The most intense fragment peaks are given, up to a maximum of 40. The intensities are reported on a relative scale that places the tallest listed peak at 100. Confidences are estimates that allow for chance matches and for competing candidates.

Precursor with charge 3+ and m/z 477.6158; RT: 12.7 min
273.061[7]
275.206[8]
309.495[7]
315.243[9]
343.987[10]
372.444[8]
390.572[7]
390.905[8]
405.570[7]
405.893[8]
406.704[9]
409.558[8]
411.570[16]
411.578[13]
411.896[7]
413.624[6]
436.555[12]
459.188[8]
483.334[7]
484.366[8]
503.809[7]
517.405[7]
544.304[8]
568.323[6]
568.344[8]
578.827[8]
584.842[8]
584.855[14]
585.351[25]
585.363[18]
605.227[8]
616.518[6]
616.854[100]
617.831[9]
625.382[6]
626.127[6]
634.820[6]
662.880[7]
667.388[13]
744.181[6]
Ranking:
* VVPEM[Oxidation]TEILKKK, 0.90
Chemical formula: C64H115N15O19S | Calculated mass: 1429.8214 Da | Mass error: +2.9 ppm | Bond coverage: 5 of 11 | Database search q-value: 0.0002 | Protein's organism: Mus musculus | Precursor neutral mass: 1429.826 Da | Residues the ladder does not order: M5-E7, I8-K10
Assigned peaks: y2 at 275.206; y5(2+) at 315.243; y10(3+) at 411.570; y8(2+) at 503.809; y9(2+) at 568.323; b10(2+) at 578.827; y10-CH4SO(2+) at 584.855; y10(2+) at 616.854

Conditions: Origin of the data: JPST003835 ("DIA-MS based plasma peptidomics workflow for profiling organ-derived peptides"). Source organism: Mus musculus. Sample details: material: liver; extract: endogenous peptide extract. Data were acquired on peptides that had not been treated with a protease. The mass spectrometer used for acquisition was timsTOF HT.